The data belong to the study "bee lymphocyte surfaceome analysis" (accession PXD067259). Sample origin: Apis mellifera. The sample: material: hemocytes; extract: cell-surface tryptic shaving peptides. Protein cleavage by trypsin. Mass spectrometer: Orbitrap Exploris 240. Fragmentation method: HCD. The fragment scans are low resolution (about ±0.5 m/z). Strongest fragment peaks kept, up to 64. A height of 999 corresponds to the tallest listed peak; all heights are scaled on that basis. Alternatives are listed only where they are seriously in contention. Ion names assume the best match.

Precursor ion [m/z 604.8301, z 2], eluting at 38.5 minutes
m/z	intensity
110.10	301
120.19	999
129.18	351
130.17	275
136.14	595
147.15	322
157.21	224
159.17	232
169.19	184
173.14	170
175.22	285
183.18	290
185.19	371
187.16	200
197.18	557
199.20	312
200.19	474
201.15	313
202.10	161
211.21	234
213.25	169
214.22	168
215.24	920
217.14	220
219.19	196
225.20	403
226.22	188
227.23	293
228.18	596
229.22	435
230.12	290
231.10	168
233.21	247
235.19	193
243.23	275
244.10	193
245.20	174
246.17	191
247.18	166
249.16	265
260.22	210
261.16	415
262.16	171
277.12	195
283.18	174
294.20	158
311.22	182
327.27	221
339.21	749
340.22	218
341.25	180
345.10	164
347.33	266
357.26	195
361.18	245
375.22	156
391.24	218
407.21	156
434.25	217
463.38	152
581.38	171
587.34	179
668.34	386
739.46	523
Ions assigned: 120.19 -> imm F | 129.18 -> y1-H2O | 147.15 -> y1 | 215.24 -> a2 | 225.20 -> b2-H2O | 243.23 -> b2 | 260.22 -> y2 | 339.21 -> b3-H2O | 347.33 -> y3 | 357.26 -> b3 | 434.25 -> y4 | 581.38 -> y5 | 668.34 -> y6 | 739.46 -> y7
Assignment: ELNLASFSSIK (prob. 0.99)
Formula: C54H89N13O18
Theoretical neutral mass: 1207.6449 Da
Share of listed intensity explained: 32%
Bond coverage: 9 of 10
Protein: Retinol dehydrogenase 11 (413869, A0A7M7R6Y5)
Location: 95-105
Taxon: Apis mellifera